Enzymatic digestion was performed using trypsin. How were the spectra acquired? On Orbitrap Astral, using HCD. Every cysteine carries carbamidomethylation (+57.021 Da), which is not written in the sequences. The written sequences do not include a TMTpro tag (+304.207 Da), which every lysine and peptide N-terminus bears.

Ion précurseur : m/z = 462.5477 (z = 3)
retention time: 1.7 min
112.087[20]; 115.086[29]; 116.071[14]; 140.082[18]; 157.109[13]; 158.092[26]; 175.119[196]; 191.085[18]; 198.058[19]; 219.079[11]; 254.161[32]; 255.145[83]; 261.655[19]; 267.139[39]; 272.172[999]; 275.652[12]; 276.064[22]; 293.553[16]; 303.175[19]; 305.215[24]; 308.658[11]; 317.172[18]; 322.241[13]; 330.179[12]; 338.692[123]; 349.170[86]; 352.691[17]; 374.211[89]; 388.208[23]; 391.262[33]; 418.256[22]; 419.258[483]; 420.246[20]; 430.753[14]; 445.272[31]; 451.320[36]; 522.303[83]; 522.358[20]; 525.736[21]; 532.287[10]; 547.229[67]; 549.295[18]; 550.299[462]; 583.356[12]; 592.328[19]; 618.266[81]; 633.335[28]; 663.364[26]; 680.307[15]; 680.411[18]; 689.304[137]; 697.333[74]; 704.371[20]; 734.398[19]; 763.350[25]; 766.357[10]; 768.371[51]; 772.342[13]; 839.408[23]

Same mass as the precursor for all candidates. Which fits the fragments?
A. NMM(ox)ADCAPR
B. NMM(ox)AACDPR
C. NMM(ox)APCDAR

Choose B, NMM(ox)AACDPR. Series b and y, matched ions: 8 for A, 10 for B and 7 for C.

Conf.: 99%
Explained peaks: 175.119 y1, 272.172 y2, 547.229 y4, 618.266 y5, 689.304 y6, 419.258 b1, 550.299 b2, 697.333 b3, 768.371 b4, 839.408 b5, 157.109 y1-H2O, 158.092 y1-NH3, 254.161 y2-H2O, 255.145 y2-NH3, 772.342 y7-CH4SO, 532.287 b2-H2O, 633.335 b3-CH4SO, 680.307 b3-NH3, 704.371 b4-CH4SO, 391.262 a1, 522.303 a2, 191.085 M(ox)A-CO internal, 219.079 M(ox)A internal, 276.064 CD internal, 112.087 imm R-NH3, 305.215 tag ion